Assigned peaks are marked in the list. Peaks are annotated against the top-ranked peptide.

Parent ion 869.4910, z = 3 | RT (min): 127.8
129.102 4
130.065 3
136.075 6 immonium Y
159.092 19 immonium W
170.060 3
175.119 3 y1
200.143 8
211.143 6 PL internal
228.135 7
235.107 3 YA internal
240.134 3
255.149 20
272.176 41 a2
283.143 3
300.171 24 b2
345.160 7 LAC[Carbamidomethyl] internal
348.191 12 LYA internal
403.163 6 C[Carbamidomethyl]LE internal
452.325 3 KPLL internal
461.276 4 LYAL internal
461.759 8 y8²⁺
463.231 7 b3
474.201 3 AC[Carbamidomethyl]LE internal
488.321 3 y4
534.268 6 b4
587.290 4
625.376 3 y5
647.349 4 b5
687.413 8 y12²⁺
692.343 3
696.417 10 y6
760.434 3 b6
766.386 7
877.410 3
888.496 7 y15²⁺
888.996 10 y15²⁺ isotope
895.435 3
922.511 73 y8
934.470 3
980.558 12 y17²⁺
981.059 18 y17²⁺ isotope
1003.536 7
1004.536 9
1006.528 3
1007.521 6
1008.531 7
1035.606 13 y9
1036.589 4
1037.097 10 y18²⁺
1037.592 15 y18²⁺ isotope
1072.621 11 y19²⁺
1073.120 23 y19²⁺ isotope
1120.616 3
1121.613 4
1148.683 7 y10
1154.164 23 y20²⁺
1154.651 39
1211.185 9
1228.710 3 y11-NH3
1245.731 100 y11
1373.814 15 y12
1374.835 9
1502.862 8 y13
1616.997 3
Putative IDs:
  WLYALLAC[Carbamidomethyl]LEKPLLPEAHSLIR - 99%
Modified residues: carbamidomethylation on C8 | Elemental formula: C123H196N30O30S | Calculated mass: 2605.4454 Da | Intensity explained: 75% | From protein: Gem-associated protein 2 (GEMIN2, O14893) | Position in protein: 214-235 | Taxon: Homo sapiens | Observed mass: 2605.451 Da | Stretches of unproven order: W1-L2, C8-L9, P15-E16, S19-I21

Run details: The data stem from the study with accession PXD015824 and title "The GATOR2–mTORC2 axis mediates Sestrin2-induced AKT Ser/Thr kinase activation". The sample analysed here came from Homo sapiens. Sample details: strain: HepG2; material: cell lysate; extract: anti-Flag pull-down; time: 24 h after adenovirus. For digestion, trypsin was used. MS2 spectra: HCD, acquired on Orbitrap Fusion.